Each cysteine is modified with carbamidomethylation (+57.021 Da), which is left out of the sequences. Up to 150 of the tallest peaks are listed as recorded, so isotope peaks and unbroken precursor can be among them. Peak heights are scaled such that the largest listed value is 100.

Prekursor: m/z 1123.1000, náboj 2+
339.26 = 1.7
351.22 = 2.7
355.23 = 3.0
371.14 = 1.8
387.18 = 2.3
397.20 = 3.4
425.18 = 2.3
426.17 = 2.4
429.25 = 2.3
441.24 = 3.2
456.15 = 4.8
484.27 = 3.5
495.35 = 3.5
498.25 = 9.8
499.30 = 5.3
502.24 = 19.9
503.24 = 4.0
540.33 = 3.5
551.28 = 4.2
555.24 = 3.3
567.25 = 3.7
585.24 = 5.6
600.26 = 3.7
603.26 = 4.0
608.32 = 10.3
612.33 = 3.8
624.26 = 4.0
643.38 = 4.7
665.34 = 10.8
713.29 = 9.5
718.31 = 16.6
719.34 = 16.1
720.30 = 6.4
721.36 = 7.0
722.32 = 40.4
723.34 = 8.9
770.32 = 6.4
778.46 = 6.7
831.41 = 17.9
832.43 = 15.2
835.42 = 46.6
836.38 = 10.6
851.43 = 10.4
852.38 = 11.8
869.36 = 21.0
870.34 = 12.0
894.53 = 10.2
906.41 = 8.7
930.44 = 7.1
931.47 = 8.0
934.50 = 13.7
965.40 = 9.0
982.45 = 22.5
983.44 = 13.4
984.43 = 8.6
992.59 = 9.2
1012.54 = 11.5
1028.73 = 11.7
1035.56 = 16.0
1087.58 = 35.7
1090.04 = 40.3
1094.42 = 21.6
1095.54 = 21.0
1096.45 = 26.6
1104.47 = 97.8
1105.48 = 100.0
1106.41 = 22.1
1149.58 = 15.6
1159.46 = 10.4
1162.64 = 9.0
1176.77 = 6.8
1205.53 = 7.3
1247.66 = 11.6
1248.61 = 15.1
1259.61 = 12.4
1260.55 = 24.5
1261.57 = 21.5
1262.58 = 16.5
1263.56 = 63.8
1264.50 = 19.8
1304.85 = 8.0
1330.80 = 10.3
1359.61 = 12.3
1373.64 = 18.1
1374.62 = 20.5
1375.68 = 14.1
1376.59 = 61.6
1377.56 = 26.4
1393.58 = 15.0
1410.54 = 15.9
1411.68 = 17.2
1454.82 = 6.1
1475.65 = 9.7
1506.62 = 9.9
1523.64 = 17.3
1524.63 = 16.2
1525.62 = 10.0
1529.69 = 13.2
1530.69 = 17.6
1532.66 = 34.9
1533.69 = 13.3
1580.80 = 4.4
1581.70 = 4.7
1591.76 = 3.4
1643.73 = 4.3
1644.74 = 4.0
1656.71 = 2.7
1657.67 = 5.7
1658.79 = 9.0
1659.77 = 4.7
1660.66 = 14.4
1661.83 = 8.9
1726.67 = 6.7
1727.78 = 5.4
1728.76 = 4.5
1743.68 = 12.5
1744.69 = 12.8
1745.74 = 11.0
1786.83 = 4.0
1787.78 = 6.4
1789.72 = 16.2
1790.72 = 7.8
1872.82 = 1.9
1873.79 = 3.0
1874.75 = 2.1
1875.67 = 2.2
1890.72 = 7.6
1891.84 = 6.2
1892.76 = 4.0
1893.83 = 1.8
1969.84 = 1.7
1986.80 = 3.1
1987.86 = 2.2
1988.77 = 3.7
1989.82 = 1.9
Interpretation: LGDAVEQGVINNTVLGYFIGR(+10) (prob. 0.99)
Chemical formula: C94[13C]6H159N23[15N]4O31
Theoretical neutral mass: 2244.1778 Da
Intensity explained: 44%
Bonds covered: 14 of 20
Source protein: Glycine--tRNA ligase (GARS1, P41250)
Residues whose order the peaks leave open: L1-V5, I19-R21
Interpreted peaks: 355.23 y3 | 502.24 y4 | 665.34 y5 | 722.32 y6 | 835.42 y7 | 934.50 y8 | 1035.56 y9 | 1149.58 y10 | 1263.56 y11 | 1376.59 y12 | 1475.65 y13 | 1532.66 y14 | 1789.72 y16 | 456.15 b5 | 585.24 b6 | 713.29 b7 | 770.32 b8 | 869.36 b9 | 982.45 b10 | 1096.45 b11 | 1410.54 b14 | 1523.64 b15 | 1580.80 b16 | 1743.68 b17 | 484.27 y4-H2O | 1359.61 y12-NH3 | 1643.73 y15-NH3 | 567.25 b6-H2O | 851.43 b9-H2O | 852.38 b9-NH3 | 965.40 b10-NH3 | 1393.58 b14-NH3 | 1506.62 b15-NH3 | 1872.82 b18-H2O | 1873.79 b18-NH3 | 503.24 y4 iso1 | 723.34 y6 iso1 | 836.38 y7 iso1 | 870.34 b9 iso1 | 983.44 b10 iso1 | 1264.50 y11 iso1 | 1377.56 y12 iso1 | 1411.68 b14 iso1 | 1524.63 b15 iso1 | 1533.69 y14 iso1 | 1581.70 b16 iso1 | 1644.74 y15-NH3 iso1 | 1744.69 b17 iso1 | 1790.72 y16 iso1 | 1874.75 b18-NH3 iso1

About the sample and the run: Sample species: Homo sapiens. Conditions of this sample: strain: 293T; material: cell lysate; extract: streptavidin affinity purification. Peptides were produced with trypsin as the protease. Analysis was carried out on LTQ Orbitrap Velos. Fragment masses are of low resolution, good to about 0.5 m/z.